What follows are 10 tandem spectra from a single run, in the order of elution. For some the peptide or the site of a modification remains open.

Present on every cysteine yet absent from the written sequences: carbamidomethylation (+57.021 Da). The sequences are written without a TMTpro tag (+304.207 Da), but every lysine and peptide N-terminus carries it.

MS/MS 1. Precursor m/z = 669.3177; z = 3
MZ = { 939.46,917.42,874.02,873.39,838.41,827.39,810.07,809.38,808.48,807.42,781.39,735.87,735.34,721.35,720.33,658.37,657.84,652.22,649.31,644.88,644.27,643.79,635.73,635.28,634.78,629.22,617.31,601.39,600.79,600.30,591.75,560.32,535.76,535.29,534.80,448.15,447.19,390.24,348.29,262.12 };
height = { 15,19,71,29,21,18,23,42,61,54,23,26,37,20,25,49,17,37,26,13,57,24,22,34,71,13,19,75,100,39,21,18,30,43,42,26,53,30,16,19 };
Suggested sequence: YATGEQNMSCLGGASR
Posterior probability: 90%
Close rivals: n/a
Cleavages seen: 6 of 15
Measured neutral mass: 2004.931 Da
Assigned peaks:
262.12  y2+
390.24  y4+
447.19  y5+
560.32  y6+
720.33  y7+
807.42  y8+
600.30  b8++
644.27  b9++
873.39  b14++
634.78  b9-H2O++

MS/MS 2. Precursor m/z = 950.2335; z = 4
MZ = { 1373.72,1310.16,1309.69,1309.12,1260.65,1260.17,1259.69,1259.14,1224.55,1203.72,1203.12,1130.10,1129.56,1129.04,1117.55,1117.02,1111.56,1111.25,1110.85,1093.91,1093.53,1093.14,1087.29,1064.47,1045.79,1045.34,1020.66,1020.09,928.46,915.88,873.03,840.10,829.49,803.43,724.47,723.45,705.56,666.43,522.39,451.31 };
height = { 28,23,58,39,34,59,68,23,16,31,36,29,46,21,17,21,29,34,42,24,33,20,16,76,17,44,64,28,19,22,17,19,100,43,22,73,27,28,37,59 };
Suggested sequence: LSDCQSNDPTKCEIFIVEGDSAGGSAK
Posterior probability: 90%
Close rivals: n/a
Cleavages seen: 9 of 26
Measured neutral mass: 3796.905 Da
Assigned peaks:
451.31  y1+
522.39  y2+
666.43  y4+
723.45  y5+
1224.55  b8+
928.46  b11++
1129.04  b14++
1259.14  b16++
1309.12  b17++
705.56  y5-H2O+
724.47  y5+ iso1

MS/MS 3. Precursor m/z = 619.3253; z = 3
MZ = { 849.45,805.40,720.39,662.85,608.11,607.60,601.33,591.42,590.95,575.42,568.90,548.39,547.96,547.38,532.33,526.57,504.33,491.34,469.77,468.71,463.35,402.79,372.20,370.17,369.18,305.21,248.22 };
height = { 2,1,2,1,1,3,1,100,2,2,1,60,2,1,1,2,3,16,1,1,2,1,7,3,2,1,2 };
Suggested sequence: LAFSVNAETWNGSR
Posterior probability: 60%
Close rivals: n/a
Measured neutral mass: 1854.954 Da
Assigned peaks:
504.33  b7++

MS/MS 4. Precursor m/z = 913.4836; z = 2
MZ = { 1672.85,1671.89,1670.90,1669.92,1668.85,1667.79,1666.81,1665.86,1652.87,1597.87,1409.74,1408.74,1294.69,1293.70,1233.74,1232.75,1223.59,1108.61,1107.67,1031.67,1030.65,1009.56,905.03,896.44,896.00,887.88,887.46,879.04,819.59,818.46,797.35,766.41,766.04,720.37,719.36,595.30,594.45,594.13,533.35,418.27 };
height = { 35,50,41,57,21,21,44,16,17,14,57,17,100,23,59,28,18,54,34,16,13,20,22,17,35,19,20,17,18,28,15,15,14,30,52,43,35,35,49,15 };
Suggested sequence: IDADVVLSDSFGGAR
Posterior probability: 90%
Close rivals: n/a
Cleavages seen: 6 of 14
Measured neutral mass: 1824.953 Da
Assigned peaks:
594.45  y6+
1107.67  y11+
1293.70  y13+
1408.74  y14+
418.27  b1+
533.35  b2+
719.36  b4+
818.46  b5+
1030.65  b7+
1232.75  b9+
720.37  b4+ iso1
819.59  b5+ iso1

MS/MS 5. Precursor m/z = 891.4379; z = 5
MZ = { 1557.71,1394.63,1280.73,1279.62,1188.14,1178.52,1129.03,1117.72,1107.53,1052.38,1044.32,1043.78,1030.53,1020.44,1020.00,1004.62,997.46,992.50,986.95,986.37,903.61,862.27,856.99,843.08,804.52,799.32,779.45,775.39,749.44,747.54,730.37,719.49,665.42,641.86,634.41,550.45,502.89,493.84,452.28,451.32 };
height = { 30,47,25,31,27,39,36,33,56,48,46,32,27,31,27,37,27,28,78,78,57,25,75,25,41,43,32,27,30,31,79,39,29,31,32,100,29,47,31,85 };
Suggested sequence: TTIVFENSEATGNTTGMPHTLTFDVSDPEYNNDVK
Posterior probability: 90%
Close rivals: n/a
Cleavages seen: 11 of 34
Measured neutral mass: 4452.153 Da
Assigned peaks:
451.32  y1+
550.45  y2+
665.42  y3+
779.45  y4+
641.86  y8++
799.32  y18+++
843.08  y19+++
986.37  y24+++
1020.00  y25+++
1043.78  y26+++
719.49  b4+
452.28  y1+ iso1

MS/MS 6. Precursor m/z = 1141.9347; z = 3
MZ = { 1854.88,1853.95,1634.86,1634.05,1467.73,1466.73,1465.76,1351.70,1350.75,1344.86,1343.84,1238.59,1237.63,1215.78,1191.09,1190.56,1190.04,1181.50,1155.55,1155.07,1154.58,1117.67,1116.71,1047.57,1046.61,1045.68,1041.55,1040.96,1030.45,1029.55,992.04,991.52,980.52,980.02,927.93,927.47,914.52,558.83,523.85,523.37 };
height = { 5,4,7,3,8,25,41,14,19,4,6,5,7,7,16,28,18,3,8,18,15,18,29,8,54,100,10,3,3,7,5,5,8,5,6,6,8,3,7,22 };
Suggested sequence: SVAAECTDVLDPAGYGAVQVAPPAESLK
Posterior probability: 90%
Close rivals: n/a
Cleavages seen: 10 of 27
Measured neutral mass: 3422.782 Da
Assigned peaks:
1045.68  y7+
523.37  y7++
1116.71  y8+
558.83  y8++
1215.78  y9+
1343.84  y10+
980.52  y17++
1237.63  b9+
1350.75  b10+
1465.76  b11+
1634.05  b13+
1853.95  b15+
927.47  b15++
991.52  b17++
1040.96  b18++
1155.07  b20++
1190.56  b21++
1046.61  y7+ iso1
1117.67  y8+ iso1
1344.86  y10+ iso1
1351.70  b10+ iso1
1466.73  b11+ iso1
1854.88  b15+ iso1

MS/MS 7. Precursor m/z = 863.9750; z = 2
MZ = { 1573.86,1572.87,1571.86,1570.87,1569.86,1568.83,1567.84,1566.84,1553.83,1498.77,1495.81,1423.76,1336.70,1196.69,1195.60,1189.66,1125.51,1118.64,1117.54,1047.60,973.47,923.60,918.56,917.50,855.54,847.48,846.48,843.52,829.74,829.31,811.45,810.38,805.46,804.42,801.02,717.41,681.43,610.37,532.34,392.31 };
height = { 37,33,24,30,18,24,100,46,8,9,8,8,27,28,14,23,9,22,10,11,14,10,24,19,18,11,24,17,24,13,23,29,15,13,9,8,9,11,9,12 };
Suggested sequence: SFAAELSGGAPFLR
Posterior probability: 99%
Close rivals: n/a
Cleavages seen: 7 of 13
Measured neutral mass: 1725.935 Da
Assigned peaks:
532.34  y4+
717.41  y7+
804.42  y8+
917.50  y9+
1117.54  y11+
392.31  b1+
610.37  b3+
681.43  b4+
810.38  b5+
923.60  b6+
1195.60  b10+

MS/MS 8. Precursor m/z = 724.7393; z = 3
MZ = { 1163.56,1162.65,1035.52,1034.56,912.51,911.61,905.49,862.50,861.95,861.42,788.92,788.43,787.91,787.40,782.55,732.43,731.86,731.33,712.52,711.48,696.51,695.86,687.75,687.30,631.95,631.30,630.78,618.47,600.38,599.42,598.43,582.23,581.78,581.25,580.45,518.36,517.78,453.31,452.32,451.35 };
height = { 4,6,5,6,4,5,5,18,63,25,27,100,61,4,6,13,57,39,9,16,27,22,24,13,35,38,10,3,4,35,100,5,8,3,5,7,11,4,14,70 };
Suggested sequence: VDVTDAEQVEALFK
Posterior probability: 99%
Close rivals: n/a
Cleavages seen: 9 of 13
Measured neutral mass: 2171.196 Da
Assigned peaks:
451.35  y1+
598.43  y2+
711.48  y3+
782.55  y4+
911.61  y5+
618.47  b3+
905.49  b6+
1034.56  b7+
517.78  b7++
1162.65  b8+
581.78  b8++
631.30  b9++
695.86  b10++
731.86  b11++
787.91  b12++
861.95  b13++
580.45  y2-H2O+
687.30  b10-H2O++ or b10-NH3++
452.32  y1+ iso1
599.42  y2+ iso1
712.52  y3+ iso1
1163.56  b8+ iso1

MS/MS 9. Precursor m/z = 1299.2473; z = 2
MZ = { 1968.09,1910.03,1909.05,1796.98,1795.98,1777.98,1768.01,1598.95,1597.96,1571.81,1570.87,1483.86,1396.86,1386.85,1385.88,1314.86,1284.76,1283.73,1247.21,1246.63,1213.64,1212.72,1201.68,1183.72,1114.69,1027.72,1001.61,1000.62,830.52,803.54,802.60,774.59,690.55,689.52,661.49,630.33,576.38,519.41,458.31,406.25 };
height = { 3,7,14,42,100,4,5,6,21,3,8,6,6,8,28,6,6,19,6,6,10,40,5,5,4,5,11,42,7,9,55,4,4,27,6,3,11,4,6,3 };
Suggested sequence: TLGLLPQSSIAPDGITVGDLVAR
Posterior probability: 99%
Close rivals: n/a
Cleavages seen: 14 of 22
Measured neutral mass: 2596.480 Da
Assigned peaks:
458.31  y4+
630.33  y6+
830.52  y8+
1000.62  y10+
1212.72  y12+
1283.73  y13+
1396.86  y14+
1483.86  y15+
1570.87  y16+
1795.98  y18+
1909.05  y19+
406.25  b1+
519.41  b2+
576.38  b3+
689.52  b4+
802.60  b5+
1027.72  b7+
1114.69  b8+
1201.68  b9+
1314.86  b10+
1385.88  b11+
1597.96  b13+
1768.01  b15+
1968.09  b17+
1777.98  y18-H2O+
1183.72  b9-H2O+
661.49  a4+
774.59  a5+
690.55  b4+ iso1
803.54  b5+ iso1
1001.61  y10+ iso1
1213.64  y12+ iso1
1284.76  y13+ iso1
1386.85  b11+ iso1
1571.81  y16+ iso1
1598.95  b13+ iso1
1796.98  y18+ iso1
1910.03  y19+ iso1

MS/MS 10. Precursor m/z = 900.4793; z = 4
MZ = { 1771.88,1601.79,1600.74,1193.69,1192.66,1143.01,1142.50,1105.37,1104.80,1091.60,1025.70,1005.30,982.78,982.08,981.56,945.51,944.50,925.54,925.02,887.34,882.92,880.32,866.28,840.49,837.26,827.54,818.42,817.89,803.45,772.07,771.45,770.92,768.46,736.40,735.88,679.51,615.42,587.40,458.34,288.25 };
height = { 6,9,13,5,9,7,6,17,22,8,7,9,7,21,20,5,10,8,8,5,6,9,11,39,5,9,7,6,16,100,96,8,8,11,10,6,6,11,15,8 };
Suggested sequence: ADDRGDPVVQLAPPLISTQETFDEIEGILR
Posterior probability: 90%
Close rivals: n/a
Cleavages seen: 11 of 29
Measured neutral mass: 3597.888 Da
Assigned peaks:
288.25  y2+
458.34  y4+
587.40  y5+
944.50  y8+
1091.60  y9+
1192.66  y10+
615.42  b9++
679.51  b10++
735.88  b11++
771.45  b12++
925.02  b15++
945.51  y8+ iso1
1193.69  y10+ iso1

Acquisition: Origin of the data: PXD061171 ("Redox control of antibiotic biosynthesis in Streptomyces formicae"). The sample is from Streptomyces formicae. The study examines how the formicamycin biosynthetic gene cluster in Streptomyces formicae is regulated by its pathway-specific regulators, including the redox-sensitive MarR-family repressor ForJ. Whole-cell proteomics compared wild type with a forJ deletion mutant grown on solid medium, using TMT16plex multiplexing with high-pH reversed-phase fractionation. Proteins were cut into peptides with trypsin. The fragmentation method was CID, and the measurements were made on Orbitrap Eclipse. Fragment masses are of low resolution, good to about 0.5 m/z.